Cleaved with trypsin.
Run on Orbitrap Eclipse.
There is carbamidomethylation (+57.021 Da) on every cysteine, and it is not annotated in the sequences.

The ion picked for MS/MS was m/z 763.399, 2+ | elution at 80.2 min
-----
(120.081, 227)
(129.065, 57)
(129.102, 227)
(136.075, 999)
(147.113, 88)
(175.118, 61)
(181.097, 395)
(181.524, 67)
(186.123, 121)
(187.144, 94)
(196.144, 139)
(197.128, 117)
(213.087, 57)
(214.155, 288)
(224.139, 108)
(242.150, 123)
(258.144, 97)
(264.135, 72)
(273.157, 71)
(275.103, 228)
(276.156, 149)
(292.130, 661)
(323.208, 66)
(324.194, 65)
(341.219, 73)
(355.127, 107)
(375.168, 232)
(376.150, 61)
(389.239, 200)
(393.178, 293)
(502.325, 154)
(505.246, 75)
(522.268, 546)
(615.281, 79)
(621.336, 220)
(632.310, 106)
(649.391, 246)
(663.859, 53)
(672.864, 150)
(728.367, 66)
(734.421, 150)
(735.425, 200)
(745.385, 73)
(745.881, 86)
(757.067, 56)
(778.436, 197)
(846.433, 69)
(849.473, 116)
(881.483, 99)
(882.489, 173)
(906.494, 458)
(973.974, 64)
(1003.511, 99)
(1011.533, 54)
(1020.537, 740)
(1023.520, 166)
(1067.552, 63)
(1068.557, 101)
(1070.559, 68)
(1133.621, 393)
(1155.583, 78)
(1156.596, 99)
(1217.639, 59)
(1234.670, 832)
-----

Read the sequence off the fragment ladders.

The precursor at m/z 763.399 with charge 2+ has a neutral mass of 1524.783 Da.

The y ladder begins at 19.018 (water plus a proton) and is read from the C-terminus:
y1 147.113: +128.095 = K
y2 276.156: +129.043 = E
y3 389.239: +113.083 = L/I
y4 502.325: +113.086 = L/I
y5 649.391: +147.066 = F
y6 778.436: +129.045 = E
y7 849.473: +71.037 = A
y8 906.494: +57.021 = G
y9 1020.537: +114.043 = N
y10 1133.621: +113.084 = L/I
y11 1234.670: +101.049 = T
Mass difference, last y ion to MH+: 291.12 = possibly Q + Y

b ladder as read from the N-terminus, with a proton (1.007) as the base:
b2 292.130: +291.123 = possibly Q + Y
b3 393.178: +101.048 = T

That gives <gap 291.123>TLNGAEFLLEK; these steps do not settle the rest. Mass does not tell L from I, so L stands for either.

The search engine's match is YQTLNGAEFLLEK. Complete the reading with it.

291.123: YQ, 291.122 by calculation
The peptide's calculated mass is 1524.782 Da.

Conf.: confident, 99%
Fragment matches: 120.081 Imm-F, 129.065 int GA, 129.102 y1-H2O, 136.075 Imm-Y, 147.113 y1, 258.144 y2-H2O, 264.135 a2, 275.103 b2-NH3, 276.156 y2, 292.130 b2, 375.168 b3-H2O, 376.150 b3-NH3, 389.239 y3, 393.178 b3, 502.325 y4, 649.391 y5, 672.864 y12-H2O++, 778.436 y6, 849.473 y7, 906.494 y8, 1003.511 y9-NH3, 1020.537 y9, 1133.621 y10, 1217.639 y11-NH3, 1234.670 y11